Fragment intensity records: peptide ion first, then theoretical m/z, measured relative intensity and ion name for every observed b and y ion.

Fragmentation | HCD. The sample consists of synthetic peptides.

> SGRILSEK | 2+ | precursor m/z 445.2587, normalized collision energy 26
    145.061;1 b2
    147.113;56 y1
    276.155;9 y2
    301.162;6 b3
    363.187;18 y3
    414.246;5 b4
    476.271;5 y4
    527.330;30 b5
    589.356;5 y5
    614.362;33 b6
    743.405;100 b7

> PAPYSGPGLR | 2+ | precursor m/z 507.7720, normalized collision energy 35
    169.097;43 b2
    175.119;16 y1
    288.203;3 y2
    375.201;2 y7++
    423.727;100 y8++
    442.277;8 y4
    459.246;9 y9++
    499.299;24 y5
    586.331;86 y6
    749.394;49 y7
    846.447;85 y8
    917.484;14 y9

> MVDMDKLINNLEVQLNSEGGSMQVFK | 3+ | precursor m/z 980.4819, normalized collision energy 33
    147.113;47 y1
    197.128;20 y3++
    231.116;52 b2
    294.181;73 y2
    346.143;55 b3
    393.250;35 y3
    521.308;35 y4
    587.783;44 b10++
    592.211;28 b5
    644.325;18 b11++
    652.349;28 y5
    708.847;11 b12++
    720.305;29 b6
    739.381;19 y6
    796.402;40 y7
    833.390;57 b7
    853.424;100 y8
    946.474;59 b8
    982.466;46 y9
    1060.517;28 b9
    1069.498;63 y10
    1174.559;40 b10
    1183.541;90 y11
    1287.644;21 b11
    1296.625;53 y12
    1416.686;19 b12
    1424.684;22 y13
    1523.752;23 y14

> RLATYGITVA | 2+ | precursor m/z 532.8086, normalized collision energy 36
    189.123;19 y2
    270.192;1 b2
    290.171;2 y3
    303.174;2 b5++
    331.685;6 b6++
    341.230;3 b3
    438.751;14 b8++
    442.277;11 b4
    488.285;1 b9++
    605.341;21 b5
    662.362;100 b6
    775.446;37 b7
    876.494;39 b8
    975.562;1 b9

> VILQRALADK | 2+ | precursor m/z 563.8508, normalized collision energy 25
    147.113;100 y1
    213.160;45 b2
    262.140;35 y2
    326.244;5 b3
    333.177;32 y3
    341.224;3 b6++
    401.233;4 y7++
    446.261;5 y4
    457.775;58 y8++
    514.317;30 y9++
    517.298;6 y5
    610.404;7 b5
    673.399;7 y6
    681.441;8 b6
    794.525;32 b7
    801.458;18 y7
    865.562;33 b8
    914.542;67 y8
    980.589;62 b9

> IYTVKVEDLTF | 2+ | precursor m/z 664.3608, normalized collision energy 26
    166.086;100 y1
    267.134;85 y2
    277.155;45 b2
    378.202;14 b3
    474.755;5 b8++
    477.271;3 b4
    531.297;4 b9++
    581.821;25 b10++
    704.434;7 b6
    833.477;14 b7
    851.451;14 y7
    948.504;28 b8
    950.519;12 y8
    1051.567;81 y9
    1061.588;63 b9
    1162.635;33 b10
    1214.630;10 y10

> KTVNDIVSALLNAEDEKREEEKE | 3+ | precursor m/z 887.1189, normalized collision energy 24
    148.060;16 y1
    230.150;26 b2
    276.155;26 y2
    405.198;16 y3
    474.243;23 y7++
    538.765;24 y8++
    558.288;34 b5
    671.372;18 b6
    866.423;38 y14++
    945.458;43 y16++
    994.992;100 y17++
    1041.594;26 b10
    1051.534;51 y18++
    1109.048;26 y19++
    1166.069;78 y20++
    1192.601;50 b21++
    1215.603;56 y21++
    1266.127;71 y22++

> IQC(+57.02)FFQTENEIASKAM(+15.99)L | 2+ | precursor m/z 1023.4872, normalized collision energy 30
    242.150;100 b2
    279.137;20 y2
    350.174;18 y3
    402.181;66 b3
    478.269;32 y4
    549.249;11 b4
    565.301;50 y5
    636.339;64 y6
    696.317;6 b5
    749.423;17 y7
    992.508;15 y9
    1121.551;21 y10
    1222.598;31 y11
    1297.552;6 b10
    1350.657;11 y12
    1497.725;15 y13
    1644.794;5 y14

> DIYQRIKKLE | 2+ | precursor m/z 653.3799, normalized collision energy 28
    148.060;11 y1
    229.118;10 b2
    261.145;22 y2
    389.239;42 y3
    392.182;3 b3
    457.793;1 y7++
    459.264;1 b7++
    517.334;7 y4
    523.311;58 b8++
    539.324;24 y8++
    579.853;100 b9++
    595.866;17 y9++
    630.419;2 y5
    676.341;7 b5
    786.520;4 y6
    789.425;7 b6
    1045.615;10 b8
    1077.641;9 y8

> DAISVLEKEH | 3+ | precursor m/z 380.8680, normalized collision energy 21
    156.077;12 y1
    187.071;22 b2
    285.119;2 y2
    300.155;2 b3
    328.174;10 y5++
    377.708;14 y6++
    413.214;3 y3
    421.224;80 y7++
    477.766;100 y8++
    513.285;7 y9++
    542.257;12 y4
    655.341;28 y5
    754.409;9 y6
    841.441;9 y7

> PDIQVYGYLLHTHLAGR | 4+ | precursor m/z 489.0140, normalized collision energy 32
    175.119;10 y1
    208.634;2 y4++
    213.087;29 b2
    232.140;4 y2
    303.178;16 y3
    326.171;27 b3
    327.688;4 y6++
    339.870;3 y9+++
    394.224;5 y10+++
    396.217;43 y7++
    413.232;2 y11+++
    416.262;14 y4
    452.759;36 y8++
    454.230;79 b4
    467.586;4 y12+++
    509.301;41 y9++
    553.298;66 b5
    590.833;25 y10++
    619.332;100 y16+++
    619.344;100 y11++
    654.368;39 y6
    700.864;31 b12++
    700.875;31 y12++
    750.410;5 y13++
    773.383;8 b7
    791.427;29 y7
    904.511;11 y8
    1017.595;2 y9

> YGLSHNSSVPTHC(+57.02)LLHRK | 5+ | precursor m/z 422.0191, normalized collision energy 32
    147.113;7 y1
    220.640;1 y3++
    221.092;7 b2
    277.182;1 y4++
    303.214;15 y2
    321.848;3 y7+++
    387.882;25 y9+++
    413.739;10 y6++
    440.273;27 y3
    482.269;62 y7++
    532.793;41 y8++
    553.357;23 y4
    562.627;3 y14+++
    581.319;100 y9++
    591.637;3 y15+++
    630.853;5 y10++
    666.441;22 y5
    717.885;4 y12++
    774.907;5 y13++
    826.472;43 y6
    846.374;2 b8
    963.531;10 y7
    1064.578;4 y8
    1161.631;4 y9

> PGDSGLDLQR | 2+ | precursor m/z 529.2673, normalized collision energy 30
    155.081;26 b2
    175.119;14 y1
    270.108;40 b3
    303.178;6 y2
    357.140;14 b4
    394.717;1 y7++
    414.162;5 b5
    416.262;34 y3
    527.246;5 b6
    531.289;27 y4
    642.273;11 b7
    644.373;13 y5
    701.394;36 y6
    755.357;1 b8
    788.426;47 y7
    883.416;2 b9
    903.453;43 y8
    960.474;100 y9

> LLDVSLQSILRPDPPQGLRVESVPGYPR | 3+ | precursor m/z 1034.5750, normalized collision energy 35
    175.119;5 y1
    227.175;2 b2
    272.172;3 y2
    342.202;7 b3
    441.271;1 b4
    528.303;1 b5
    589.309;5 y5
    665.367;1 y12++
    688.378;1 y6
    775.410;3 y7
    777.923;2 y14++
    826.449;100 y15++
    904.452;2 y8
    1003.521;3 y9
    1159.622;1 y10
    1238.747;2 b11
    1450.826;29 b13
    1494.817;1 y27++
    1651.891;1 y15